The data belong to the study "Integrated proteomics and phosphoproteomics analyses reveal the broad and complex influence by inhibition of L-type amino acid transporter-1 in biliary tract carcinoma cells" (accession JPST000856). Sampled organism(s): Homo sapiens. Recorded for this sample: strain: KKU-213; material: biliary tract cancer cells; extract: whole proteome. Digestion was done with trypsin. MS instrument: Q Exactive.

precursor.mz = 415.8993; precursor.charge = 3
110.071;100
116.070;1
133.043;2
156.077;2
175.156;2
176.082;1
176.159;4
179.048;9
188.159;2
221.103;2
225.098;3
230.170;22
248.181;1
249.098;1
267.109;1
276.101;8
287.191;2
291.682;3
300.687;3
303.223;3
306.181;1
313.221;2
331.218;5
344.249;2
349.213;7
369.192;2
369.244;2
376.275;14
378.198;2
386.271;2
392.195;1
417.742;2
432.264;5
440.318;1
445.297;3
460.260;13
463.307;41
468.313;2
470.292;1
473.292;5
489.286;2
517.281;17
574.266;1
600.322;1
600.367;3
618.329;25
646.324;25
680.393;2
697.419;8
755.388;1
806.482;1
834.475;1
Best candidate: [TMT6plex]-TEGEHSK[TMT6plex], probability 99%
Modifications: a TMT 6/10/11-plex tag on the N-terminus and a TMT 6/10/11-plex tag on K7 | Chemical formula: C47[13C]8H90N12[15N]2O18 | Calculated monoisotopic mass: 1244.6767 Da | Precursor mass error: -0.5 ppm | Share of listed intensity explained: 78% | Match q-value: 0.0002 | Neutral mass: 1244.676 Da | Order taken from the database: none
Annotated peaks: 110.071: imm H, 463.307: y2, 618.329: a4, 646.324: b4, 230.170: tag ion, 517.281: b3, 376.275: y1, 460.260: b2, 331.218: b1, 432.264: a2, 291.682: y3-H2O^2, 600.367: y3, 303.223: a1, 300.687: y3^2, 225.098: int HS, 445.297: y2-H2O, 489.286: a3, 249.098: int EH-H2O, 392.195: b5^2, 267.109: int EH